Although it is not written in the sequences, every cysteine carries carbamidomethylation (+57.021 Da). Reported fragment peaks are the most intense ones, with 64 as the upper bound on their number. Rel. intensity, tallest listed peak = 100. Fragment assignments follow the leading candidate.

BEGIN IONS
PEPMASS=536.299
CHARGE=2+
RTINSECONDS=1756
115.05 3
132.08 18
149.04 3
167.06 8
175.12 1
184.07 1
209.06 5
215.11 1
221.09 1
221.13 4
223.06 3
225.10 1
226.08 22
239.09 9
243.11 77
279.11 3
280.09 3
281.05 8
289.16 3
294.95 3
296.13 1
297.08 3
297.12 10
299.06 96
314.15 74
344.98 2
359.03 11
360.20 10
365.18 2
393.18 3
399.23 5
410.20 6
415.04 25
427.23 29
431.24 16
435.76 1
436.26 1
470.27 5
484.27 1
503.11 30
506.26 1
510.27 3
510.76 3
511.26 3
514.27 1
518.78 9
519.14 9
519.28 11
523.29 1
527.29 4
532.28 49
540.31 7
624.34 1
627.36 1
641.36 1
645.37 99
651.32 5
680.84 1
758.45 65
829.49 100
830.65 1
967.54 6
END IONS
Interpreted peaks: [(175.12, "y1 +R"), (289.16, "y2 +N"), (360.20, "y3 +A"), (431.24, "y4 +A"), (532.28, "y5 +T"), (645.37, "y6 +L"), (758.45, "y7 +I"), (829.49, "y8 +A"), (243.11, "b2 +NQ"), (314.15, "b3 +A"), (427.23, "b4 +I"), (540.31, "b5 +L"), (641.36, "b6 +T"), (514.27, "y5-H2O"), (627.36, "y6-H2O"), (470.27, "y9-H2O^2"), (225.10, "b2-H2O"), (226.08, "b2-NH3"), (296.13, "b3-H2O"), (297.12, "b3-NH3"), (410.20, "b4-NH3"), (523.29, "b5-NH3"), (624.34, "b6-NH3"), (215.11, "a2"), (399.23, "a4"), (527.29, "precursor-H2O^2")]
Candidates, best first: {"NQAILTAANR": "99%"}
Mods: none
Elemental formula: C44H78N16O15
Monoisotopic mass: 1070.5833 Da
Intensity explained: 66%
Backbone bonds with an ion: 8 of 9
Source protein: Transcription factor Sp4 (SP4, Q02446)
Position in protein: 204-213
Taxon: Homo sapiens
Stretches of unproven order: N1-Q2

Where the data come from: Sampled organism(s): Homo sapiens. Fragmentation: HCD.